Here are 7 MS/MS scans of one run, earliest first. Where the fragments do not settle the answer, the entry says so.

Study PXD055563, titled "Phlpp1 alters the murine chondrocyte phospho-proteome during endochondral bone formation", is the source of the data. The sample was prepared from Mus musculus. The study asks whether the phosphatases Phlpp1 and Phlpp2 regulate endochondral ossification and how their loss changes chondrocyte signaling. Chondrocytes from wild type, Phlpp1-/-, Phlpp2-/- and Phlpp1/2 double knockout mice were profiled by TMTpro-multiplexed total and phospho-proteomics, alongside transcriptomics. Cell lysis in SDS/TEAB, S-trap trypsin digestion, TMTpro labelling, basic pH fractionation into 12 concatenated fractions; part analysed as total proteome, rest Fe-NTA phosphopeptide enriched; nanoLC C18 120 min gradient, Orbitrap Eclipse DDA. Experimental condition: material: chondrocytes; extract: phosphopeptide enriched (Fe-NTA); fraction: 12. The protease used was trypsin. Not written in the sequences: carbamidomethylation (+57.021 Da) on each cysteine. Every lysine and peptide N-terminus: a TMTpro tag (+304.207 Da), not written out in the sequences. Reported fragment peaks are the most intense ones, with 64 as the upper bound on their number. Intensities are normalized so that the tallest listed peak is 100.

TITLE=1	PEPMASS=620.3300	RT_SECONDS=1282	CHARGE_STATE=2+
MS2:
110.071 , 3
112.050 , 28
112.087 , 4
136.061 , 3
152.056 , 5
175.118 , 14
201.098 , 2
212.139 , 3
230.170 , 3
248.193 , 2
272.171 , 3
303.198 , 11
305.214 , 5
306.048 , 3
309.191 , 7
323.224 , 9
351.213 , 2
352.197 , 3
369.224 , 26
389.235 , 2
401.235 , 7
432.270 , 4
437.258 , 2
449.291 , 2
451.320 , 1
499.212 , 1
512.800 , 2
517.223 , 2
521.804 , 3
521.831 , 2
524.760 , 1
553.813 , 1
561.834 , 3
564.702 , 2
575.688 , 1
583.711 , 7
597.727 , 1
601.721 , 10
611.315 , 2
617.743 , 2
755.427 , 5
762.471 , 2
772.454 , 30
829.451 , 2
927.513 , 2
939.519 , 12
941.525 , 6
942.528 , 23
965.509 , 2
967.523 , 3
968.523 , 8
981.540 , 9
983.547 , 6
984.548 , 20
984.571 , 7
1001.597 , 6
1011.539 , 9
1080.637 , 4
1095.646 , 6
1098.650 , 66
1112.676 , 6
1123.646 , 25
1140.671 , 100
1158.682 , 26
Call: QTRT[Phospho]PPR
Est. probability: 0.75
Alternative assignments: QT[Phospho]RTPPR (0.15)
Source protein: Zinc finger CCCH domain-containing protein 18 (Zc3h18, Q0P678)
Residues: 670-676
Organism: Mus musculus
Annotation, taking the likeliest candidate: imm(R-NH3) = 112.087 | y1 = 175.118 | y2 = 272.171 | whole tag = 305.214 | y3-H2O = 351.213 | y3-NH3 = 352.197 | y3 = 369.224 | b6-NH3++ = 524.760 | p-H2O++ = 611.315

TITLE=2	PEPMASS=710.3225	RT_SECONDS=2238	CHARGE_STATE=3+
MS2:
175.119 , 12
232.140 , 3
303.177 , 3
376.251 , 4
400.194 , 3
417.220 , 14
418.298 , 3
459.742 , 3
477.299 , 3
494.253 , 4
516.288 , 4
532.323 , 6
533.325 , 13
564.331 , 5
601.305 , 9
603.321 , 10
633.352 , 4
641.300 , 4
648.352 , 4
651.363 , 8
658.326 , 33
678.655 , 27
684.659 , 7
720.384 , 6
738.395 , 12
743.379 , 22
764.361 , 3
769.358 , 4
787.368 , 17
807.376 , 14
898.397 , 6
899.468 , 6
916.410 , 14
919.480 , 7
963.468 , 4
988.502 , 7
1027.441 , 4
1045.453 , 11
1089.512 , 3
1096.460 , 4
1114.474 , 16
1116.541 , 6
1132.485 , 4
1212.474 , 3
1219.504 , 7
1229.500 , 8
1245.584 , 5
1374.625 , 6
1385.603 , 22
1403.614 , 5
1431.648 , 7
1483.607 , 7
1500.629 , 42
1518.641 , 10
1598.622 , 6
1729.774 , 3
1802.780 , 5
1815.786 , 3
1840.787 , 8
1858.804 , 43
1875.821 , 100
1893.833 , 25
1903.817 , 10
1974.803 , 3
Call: ATSSSSS[Phospho]SSGVGM[Oxidation]SVGQGR
Est. probability: 0.30
Alternative assignments: ATSSSS[Phospho]SSSGVGM[Oxidation]SVGQGR (0.25); ATSSSSSSS[Phospho]GVGM[Oxidation]SVGQGR (0.25); ATSSSSSS[Phospho]SGVGM[Oxidation]SVGQGR (0.15)
Source protein: Lamin-B2 (Lmnb2, P21619)
Residues: 395-413
Organism: Mus musculus
Annotation, taking the likeliest candidate: y1 = 175.119 | y2 = 232.140 | b1 = 376.251 | y4-NH3 = 400.194 | y4 = 417.220 | b2 = 477.299 | y5 = 516.288 | b3 = 564.331 | y6 = 603.321 | b4-H2O = 633.352 | b4 = 651.363 | b5-H2O = 720.384 | b5 = 738.395 | y8-CH4SO = 743.379 | y8 = 807.376 | y10-CH4SO = 899.468 | y10 = 963.468

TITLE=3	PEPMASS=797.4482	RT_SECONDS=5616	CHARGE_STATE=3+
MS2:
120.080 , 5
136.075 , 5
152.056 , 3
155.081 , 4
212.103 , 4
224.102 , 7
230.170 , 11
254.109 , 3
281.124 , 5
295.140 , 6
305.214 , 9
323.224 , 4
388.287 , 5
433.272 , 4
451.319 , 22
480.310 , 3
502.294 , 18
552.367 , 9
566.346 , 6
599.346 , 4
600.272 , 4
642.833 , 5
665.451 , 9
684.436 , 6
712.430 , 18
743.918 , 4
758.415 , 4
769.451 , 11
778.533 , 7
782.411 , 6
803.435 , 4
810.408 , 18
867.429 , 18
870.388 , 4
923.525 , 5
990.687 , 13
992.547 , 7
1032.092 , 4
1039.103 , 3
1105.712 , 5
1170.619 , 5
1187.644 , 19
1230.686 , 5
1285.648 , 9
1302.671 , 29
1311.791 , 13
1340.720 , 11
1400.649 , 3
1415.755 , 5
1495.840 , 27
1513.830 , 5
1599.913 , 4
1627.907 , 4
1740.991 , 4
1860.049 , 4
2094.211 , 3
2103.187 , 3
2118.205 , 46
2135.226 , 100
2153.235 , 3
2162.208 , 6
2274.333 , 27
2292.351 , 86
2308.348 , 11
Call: S[Phospho]ASRDRLDDIVILTK
Est. probability: 0.70
Alternative assignments: SAS[Phospho]RDRLDDIVILTK (0.25)
Source protein: LysM and putative peptidoglycan-binding domain-containing protein 3 (Lysmd3, Q99LE3)
Residues: 53-67
Organism: Mus musculus
Annotation, taking the likeliest candidate: whole tag = 305.214 | y1 = 451.319 | y2 = 552.367 | y3 = 665.451 | y4 = 778.533 | b5-H3PO4 = 803.435 | y6 = 990.687 | y7 = 1105.712 | b8-H3PO4 = 1187.644 | b9-H3PO4 = 1302.671 | b9 = 1400.649 | b10-H3PO4 = 1415.755 | b12-H3PO4 = 1627.907 | b13-H3PO4 = 1740.991

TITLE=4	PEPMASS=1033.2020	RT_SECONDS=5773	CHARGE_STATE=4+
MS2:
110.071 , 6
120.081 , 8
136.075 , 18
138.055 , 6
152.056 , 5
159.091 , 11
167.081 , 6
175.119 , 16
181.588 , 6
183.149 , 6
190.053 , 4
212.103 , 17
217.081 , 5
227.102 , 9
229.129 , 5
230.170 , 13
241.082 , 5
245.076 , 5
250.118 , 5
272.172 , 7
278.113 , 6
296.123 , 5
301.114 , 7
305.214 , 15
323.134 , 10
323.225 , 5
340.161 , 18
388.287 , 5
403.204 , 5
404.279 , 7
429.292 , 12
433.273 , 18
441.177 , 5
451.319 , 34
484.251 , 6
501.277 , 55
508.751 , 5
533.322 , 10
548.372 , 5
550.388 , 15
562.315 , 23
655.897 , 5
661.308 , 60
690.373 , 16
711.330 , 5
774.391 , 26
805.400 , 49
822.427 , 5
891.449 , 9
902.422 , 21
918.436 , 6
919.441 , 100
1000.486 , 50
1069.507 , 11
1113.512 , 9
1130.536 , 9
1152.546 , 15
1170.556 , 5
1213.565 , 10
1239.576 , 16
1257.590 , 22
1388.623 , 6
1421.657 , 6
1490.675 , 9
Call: GAEQDNPNQYSWGENYAASSGLMSTS[Phospho]PELCPTQR
Est. probability: 0.85
Precursor mass error: -0.1 ppm
Cleavages seen: 12 of 33
Source protein: 4'-phosphopantetheine phosphatase (Pank4, Q80YV4)
Residues: 368-401
Organism: Mus musculus
Annotation: imm(Y) = 136.075 | imm(W) = 159.091 | y1 = 175.119 | internal NP = 212.103 | internal PE = 227.102 | internal NY-CO = 250.118 | internal NY = 278.113 | internal GEN = 301.114 | whole tag = 305.214 | internal PNQ = 340.161 | b2 = 433.273 | y4-NH3 = 484.251 | y4 = 501.277 | b3 = 562.315 | y5 = 661.308 | b4 = 690.373 | y6 = 774.391 | b5 = 805.400 | a6 = 891.449 | b6-NH3 = 902.422 | b6 = 919.441 | y8 = 1000.486 | y9-H3PO4 = 1069.507 | b8-NH3 = 1113.512 | b8 = 1130.536 | y10-H3PO4 = 1170.556 | y11-H3PO4 = 1257.590 | y12-H3PO4 = 1388.623 | b10 = 1421.657 | b11-H2O = 1490.675

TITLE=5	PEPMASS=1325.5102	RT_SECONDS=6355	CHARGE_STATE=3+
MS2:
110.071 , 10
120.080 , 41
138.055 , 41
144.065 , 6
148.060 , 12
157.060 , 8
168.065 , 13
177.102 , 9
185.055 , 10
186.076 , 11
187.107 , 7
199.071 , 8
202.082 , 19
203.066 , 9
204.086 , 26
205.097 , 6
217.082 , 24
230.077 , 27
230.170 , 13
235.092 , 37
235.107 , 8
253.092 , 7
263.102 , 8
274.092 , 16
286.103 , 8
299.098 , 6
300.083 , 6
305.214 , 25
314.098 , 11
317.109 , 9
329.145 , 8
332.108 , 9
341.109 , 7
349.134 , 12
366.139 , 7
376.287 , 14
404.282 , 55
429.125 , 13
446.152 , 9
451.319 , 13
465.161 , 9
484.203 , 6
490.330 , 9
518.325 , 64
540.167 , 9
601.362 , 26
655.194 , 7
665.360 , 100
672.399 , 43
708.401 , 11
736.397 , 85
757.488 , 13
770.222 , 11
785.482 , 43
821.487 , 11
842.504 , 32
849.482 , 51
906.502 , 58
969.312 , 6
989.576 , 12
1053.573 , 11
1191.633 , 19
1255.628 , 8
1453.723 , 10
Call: VNM[Oxidation]ALGFSDFDLS[Phospho]EGDDDDHDGDDAENDVDNSE
Est. probability: 0.65
Alternative assignments: VNM[Oxidation]ALGFS[Phospho]DFDLSEGDDDDHDGDDAENDVDNSE (0.25)
Source protein: Isoform ZAKbeta of Mitogen-activated protein kinase kinase kinase 20 (Map3k20, Q9ESL4-2)
Residues: 422-454
Organism: Mus musculus
Annotation, taking the likeliest candidate: imm(H) = 110.071 | imm(F) = 120.080 | y1 = 148.060 | internal GF-CO = 177.102 | internal SD-H2O = 185.055 | internal NS = 202.082 | internal SD = 203.066 | internal GF = 205.097 | y2-H2O = 217.082 | internal ND = 230.077 | y2 = 235.092 | internal FS = 235.107 | internal DH = 253.092 | internal DF = 263.102 | internal DNS-H2O = 299.098 | whole tag = 305.214 | internal DNS = 317.109 | internal NDV = 329.145 | y3-NH3 = 332.108 | y3 = 349.134 | a1 = 376.287 | b1 = 404.282 | y4-H2O = 446.152 | internal SDFD = 465.161 | a2 = 490.330 | b2 = 518.325 | b3-CH4SO = 601.362 | b3 = 665.360 | b4-CH4SO = 672.399 | a4 = 708.401 | b4 = 736.397 | b5-CH4SO = 785.482 | a5 = 821.487 | b6-CH4SO = 842.504 | b5 = 849.482 | b6 = 906.502 | b7-CH4SO = 989.576 | b7 = 1053.573 | b9-CH4SO = 1191.633 | b9 = 1255.628 | b11-CH4SO = 1453.723

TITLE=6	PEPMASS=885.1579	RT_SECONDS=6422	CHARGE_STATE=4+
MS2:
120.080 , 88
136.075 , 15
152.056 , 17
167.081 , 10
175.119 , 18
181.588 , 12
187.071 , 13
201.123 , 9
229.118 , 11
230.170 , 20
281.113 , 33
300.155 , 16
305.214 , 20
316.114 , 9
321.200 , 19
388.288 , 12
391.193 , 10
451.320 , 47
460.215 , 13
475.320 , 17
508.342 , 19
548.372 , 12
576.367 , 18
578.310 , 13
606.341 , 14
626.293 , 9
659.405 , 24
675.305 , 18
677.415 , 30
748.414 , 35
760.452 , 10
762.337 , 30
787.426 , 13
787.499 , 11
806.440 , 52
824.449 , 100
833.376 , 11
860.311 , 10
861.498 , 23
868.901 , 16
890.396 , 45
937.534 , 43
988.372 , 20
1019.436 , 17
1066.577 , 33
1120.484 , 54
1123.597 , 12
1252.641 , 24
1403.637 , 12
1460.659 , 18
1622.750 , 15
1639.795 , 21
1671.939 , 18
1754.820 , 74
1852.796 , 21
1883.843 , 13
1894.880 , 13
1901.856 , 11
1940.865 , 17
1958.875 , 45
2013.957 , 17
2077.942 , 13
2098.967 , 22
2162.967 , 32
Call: GITTM[Oxidation]IEGELGEVEAEGPSVTEGASSQS[Phospho]SER
Est. probability: 0.95
Precursor mass error: -0.4 ppm
Cleavages seen: 12 of 30
Source protein: Protein MON2 homolog (Mon2, Q80TL7)
Residues: 497-527
Organism: Mus musculus
Annotation: y1 = 175.119 | internal EG = 187.071 | internal VT = 201.123 | internal EV = 229.118 | internal IEG = 300.155 | whole tag = 305.214 | internal EGE = 316.114 | y3 = 391.193 | y4-H3PO4 = 460.215 | b2 = 475.320 | a3 = 548.372 | b3 = 576.367 | b4-H2O = 659.405 | y6-H3PO4 = 675.305 | b4 = 677.415 | b5-CH4SO = 760.452 | y7-H3PO4 = 762.337 | b5-H2O = 806.440 | b5 = 824.449 | y8-H3PO4 = 833.376 | y7 = 860.311 | y9-H3PO4 = 890.396 | b6 = 937.534 | y9 = 988.372 | y10-H3PO4 = 1019.436 | b7 = 1066.577 | y11-H3PO4 = 1120.484 | b8 = 1123.597 | b9 = 1252.641 | y14-H3PO4 = 1403.637 | y15-H3PO4 = 1460.659

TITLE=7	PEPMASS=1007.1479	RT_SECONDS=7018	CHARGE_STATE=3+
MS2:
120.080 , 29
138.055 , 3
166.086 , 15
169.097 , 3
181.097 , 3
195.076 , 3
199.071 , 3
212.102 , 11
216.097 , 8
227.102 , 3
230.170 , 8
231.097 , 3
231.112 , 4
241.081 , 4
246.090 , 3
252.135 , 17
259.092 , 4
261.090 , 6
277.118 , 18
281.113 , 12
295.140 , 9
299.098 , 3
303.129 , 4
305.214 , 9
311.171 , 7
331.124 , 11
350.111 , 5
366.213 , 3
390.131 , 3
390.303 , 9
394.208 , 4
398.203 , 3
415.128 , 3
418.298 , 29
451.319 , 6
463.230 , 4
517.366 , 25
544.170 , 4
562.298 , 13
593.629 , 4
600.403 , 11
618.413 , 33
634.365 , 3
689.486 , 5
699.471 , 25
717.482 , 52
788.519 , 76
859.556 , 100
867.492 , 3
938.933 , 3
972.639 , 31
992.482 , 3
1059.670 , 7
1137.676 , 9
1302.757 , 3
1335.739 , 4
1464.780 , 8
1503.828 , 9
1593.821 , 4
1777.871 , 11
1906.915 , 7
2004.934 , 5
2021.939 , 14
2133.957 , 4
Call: IVTVAAISQDSNPAT[Phospho]PNVSTNMEEF
Est. probability: 0.50
Alternative assignments: IVTVAAISQDSNPATPNVS[Phospho]TNMEEF (0.25); IVTVAAISQDSNPATPNVST[Phospho]NMEEF (0.10)
Source protein: Transcription factor Sp4 (Sp4, Q62445)
Residues: 758-782
Organism: Mus musculus
Annotation, taking the likeliest candidate: imm(F) = 120.080 | y1 = 166.086 | internal PA = 169.097 | internal NP = 212.102 | internal SQ = 216.097 | internal EE-CO = 231.097 | internal EE-H2O = 241.081 | internal NM = 246.090 | internal EE = 259.092 | internal ME = 261.090 | y2-H2O = 277.118 | internal STN = 303.129 | whole tag = 305.214 | internal PNV = 311.171 | internal SQD = 331.124 | internal PAT[Phospho] = 350.111 | internal MEE = 390.131 | a1 = 390.303 | internal PNVS = 398.203 | b1 = 418.298 | b2 = 517.366 | b3-H2O = 600.403 | b3 = 618.413 | a4 = 689.486 | b4-H2O = 699.471 | b4 = 717.482 | b5 = 788.519 | b6 = 859.556 | b7 = 972.639 | b8 = 1059.670 | b10 = 1302.757 | b12 = 1503.828